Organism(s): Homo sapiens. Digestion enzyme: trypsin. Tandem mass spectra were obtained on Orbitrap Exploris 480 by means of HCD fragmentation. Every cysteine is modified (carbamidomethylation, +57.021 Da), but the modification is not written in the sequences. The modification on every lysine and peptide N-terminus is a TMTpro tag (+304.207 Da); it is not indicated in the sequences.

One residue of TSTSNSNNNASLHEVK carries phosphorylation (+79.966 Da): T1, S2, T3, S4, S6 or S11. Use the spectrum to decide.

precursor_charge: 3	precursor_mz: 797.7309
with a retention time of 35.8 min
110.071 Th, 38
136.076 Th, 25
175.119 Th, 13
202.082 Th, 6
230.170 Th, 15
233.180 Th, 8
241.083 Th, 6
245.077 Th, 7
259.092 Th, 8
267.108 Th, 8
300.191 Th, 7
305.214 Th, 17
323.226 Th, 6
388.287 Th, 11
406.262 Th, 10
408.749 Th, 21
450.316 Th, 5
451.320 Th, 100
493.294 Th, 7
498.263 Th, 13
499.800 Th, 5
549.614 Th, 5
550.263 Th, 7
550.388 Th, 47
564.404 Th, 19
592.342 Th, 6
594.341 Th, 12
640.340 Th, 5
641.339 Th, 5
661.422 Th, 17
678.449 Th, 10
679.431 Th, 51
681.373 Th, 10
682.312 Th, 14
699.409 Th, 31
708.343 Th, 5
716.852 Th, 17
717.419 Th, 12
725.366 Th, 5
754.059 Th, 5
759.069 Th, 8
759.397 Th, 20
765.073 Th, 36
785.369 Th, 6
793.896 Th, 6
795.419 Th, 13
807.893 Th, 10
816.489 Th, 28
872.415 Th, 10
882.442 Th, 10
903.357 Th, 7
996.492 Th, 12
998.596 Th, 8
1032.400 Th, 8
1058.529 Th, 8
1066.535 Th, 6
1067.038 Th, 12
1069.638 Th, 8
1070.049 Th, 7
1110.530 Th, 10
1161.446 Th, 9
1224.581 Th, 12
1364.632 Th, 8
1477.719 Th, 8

The modification resides on S11; written in full, TSTSNSNNNAS[+79.9663]LHEVK. ion(s): b7 at 996.492, b8 at 1110.530 and b9 at 1224.581 | fits: S11 | does not fit: S6. b5 at 795.419, b7 at 996.492 and b9 at 1224.581 can be explained by S11 but not by S4. There is a fit between b3 at 594.341, b5 at 795.419 and b7 at 996.492 and S11, and none between b3 at 594.341, b5 at 795.419 and b7 at 996.492 and T3.

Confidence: 0.99
Annotated peaks: 451.320 [y1], 679.431 [y3], 550.388 [y2], 110.071 [imm(H)], 765.073 [p-H3PO4 3+], 816.489 [y4], 408.749 [y4 2+], 305.214 [intact tag], 661.422 [y3-H2O], 795.419 [b5], 594.341 [b3], 996.492 [b7], 1224.581 [b9], 1110.530 [b8], 681.373 [b4], 807.893 [b13-H3PO4 2+], 882.442 [b6], 406.262 [b1], 872.415 [b14-H3PO4 2+], 998.596 [y6-H3PO4], 267.108 [internal HE], 1477.719 [b12-H3PO4], 1069.638 [y7-H3PO4], 1364.632 [b11-H3PO4], 493.294 [b2], 592.342 [y8-H3PO4 2+], 202.082 [internal SN], 499.800 [y6-H3PO4 2+]